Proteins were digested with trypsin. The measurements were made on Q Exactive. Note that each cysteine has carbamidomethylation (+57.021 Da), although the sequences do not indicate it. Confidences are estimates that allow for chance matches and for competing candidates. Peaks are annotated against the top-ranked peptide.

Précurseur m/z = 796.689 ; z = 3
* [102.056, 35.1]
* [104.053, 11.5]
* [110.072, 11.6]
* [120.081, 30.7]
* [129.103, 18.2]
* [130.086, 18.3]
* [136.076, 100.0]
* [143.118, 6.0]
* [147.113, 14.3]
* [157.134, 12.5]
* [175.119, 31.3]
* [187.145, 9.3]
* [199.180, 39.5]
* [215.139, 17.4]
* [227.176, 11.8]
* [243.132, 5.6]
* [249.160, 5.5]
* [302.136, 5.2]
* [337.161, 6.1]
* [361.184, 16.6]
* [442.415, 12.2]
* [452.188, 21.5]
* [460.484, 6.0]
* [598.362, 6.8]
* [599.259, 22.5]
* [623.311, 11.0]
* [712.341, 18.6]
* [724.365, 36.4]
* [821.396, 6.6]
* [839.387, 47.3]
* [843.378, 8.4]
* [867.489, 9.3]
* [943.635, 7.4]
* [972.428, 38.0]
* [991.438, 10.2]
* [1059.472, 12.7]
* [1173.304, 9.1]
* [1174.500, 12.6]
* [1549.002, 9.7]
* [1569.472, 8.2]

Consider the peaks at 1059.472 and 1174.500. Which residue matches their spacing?
A gap of 115.028 fits aspartate (D), residue mass 115.027.

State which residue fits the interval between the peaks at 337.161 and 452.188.
The match is aspartate (D): gap 115.027, residue mass 115.027.

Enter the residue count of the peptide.
21 amino acid residues.

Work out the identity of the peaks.
102.056 [E immonium]; 104.053 [M immonium]; 110.072 [H immonium]; 120.081 [F immonium]; 136.076 [Y immonium]; 175.119 [y1]; 215.139 [internal-EL-CO]; 243.132 [internal-EL]; 337.161 [b4]; 361.184 [y3]; 452.188 [b5]; 599.259 [b6]; 623.311 [y5]; 712.341 [b7]; 724.365 [y6]; 839.387 [y7]; 843.378 [b8]; 972.428 [b9]; 1059.472 [y9]; 1174.500 [y10]

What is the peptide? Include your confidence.
AGAHDFIMELEDGYDTYVGER (0.99)

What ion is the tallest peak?
That peak, m/z 136.076, is Y immonium: the immonium ion of tyrosine.

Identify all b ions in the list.
b4, b5, b6, b7, b8 and b9.

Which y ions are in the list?
y1, y3, y5, y6, y7, y9 and y10.